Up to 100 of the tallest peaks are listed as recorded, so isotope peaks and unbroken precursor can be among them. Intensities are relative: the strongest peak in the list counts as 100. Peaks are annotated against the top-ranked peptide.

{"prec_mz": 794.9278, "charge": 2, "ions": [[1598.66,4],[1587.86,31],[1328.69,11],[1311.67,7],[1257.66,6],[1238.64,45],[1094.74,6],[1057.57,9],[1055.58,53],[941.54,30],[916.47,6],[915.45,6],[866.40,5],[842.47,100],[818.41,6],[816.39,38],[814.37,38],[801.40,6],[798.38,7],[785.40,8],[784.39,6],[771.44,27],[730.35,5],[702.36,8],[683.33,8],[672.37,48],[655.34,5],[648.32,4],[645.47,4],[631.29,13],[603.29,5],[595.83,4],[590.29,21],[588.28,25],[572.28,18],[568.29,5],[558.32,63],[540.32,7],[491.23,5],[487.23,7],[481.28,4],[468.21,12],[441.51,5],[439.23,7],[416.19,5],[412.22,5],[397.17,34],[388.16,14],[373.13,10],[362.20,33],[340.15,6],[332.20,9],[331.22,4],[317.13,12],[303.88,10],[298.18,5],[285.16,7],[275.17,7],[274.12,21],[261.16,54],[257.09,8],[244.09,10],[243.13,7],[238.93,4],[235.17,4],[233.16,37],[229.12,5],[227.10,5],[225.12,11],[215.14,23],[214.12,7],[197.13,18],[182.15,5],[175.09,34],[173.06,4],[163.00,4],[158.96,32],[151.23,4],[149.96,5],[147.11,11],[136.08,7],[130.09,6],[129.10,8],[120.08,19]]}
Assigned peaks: 842.47 y8, 558.32 y5, 261.16 b2, 1055.58 y10, 672.37 y6, 233.16 a2, 362.20 y3, 941.54 y9, 771.44 y7, 274.12 internal AW(ox), 120.08 immonium F, 197.13 internal PV, 388.16 internal AW(ox)N, 631.29 b5-NH3, 317.13 internal W(ox)N, 147.11 y1, 1328.69 b12, 332.20 b3, 129.10 y1-H2O, 540.32 y5-H2O, 214.12 internal NV, 285.16 internal NVA, 1311.67 b12-NH3, 487.23 internal AW(ox)NV, 130.09 y1-NH3, 801.40 b7-NH3, 1257.66 y11, 412.22 internal NPVT, 730.35 b6-NH3, 416.19 internal W(ox)NV, 655.34 y6-NH3, 298.18 internal PVT, 648.32 b5
Best candidate: LFAW(ox)NVAVNPVTNK
Reliability: strong, 90%
Alternative assignments: none close
Molecular formula: C74H113N19O20 | Theoretical neutral mass: 1587.8409 Da | Precursor mass error: +0.1 ppm | Share of listed intensity explained: 53% | Cleavages seen: 11 of 13 | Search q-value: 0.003 | Source protein: 40-residue YVTN family beta-propeller repeat protein (NVIE_012200, A0A060HIV7) | Neutral mass: 1587.841 Da | Residues whose order the peaks leave open: L1-F2, P10-V11

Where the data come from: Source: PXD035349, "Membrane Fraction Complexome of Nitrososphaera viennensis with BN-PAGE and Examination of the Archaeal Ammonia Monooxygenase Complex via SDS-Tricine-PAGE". Sample origin: Nitrososphaera viennensis EN76. Membrane fractions were isolated by ultracentrifugation, solubilised with DDM and separated by 3-12% BN-PAGE or 15% SDS-Tricine-PAGE. Gel bands were reduced, alkylated and digested with trypsin, chymotrypsin or GluC, then desalted on C18 StageTips. Analysis by nanoLC-MS/MS on a Q Exactive HF-X with HCD. The sample: strain: EN76; material: membrane fraction; medium: freshwater medium with ammonium chloride and pyruvate; setting: continuous bioreactor culture; extract: n-dodecyl-beta-D-maltoside solubilised membrane proteins, gel bands. The sample was digested using trypsin. The peak lists were processed by MaxQuant, which moves fragments of known charge to their 1+ m/z.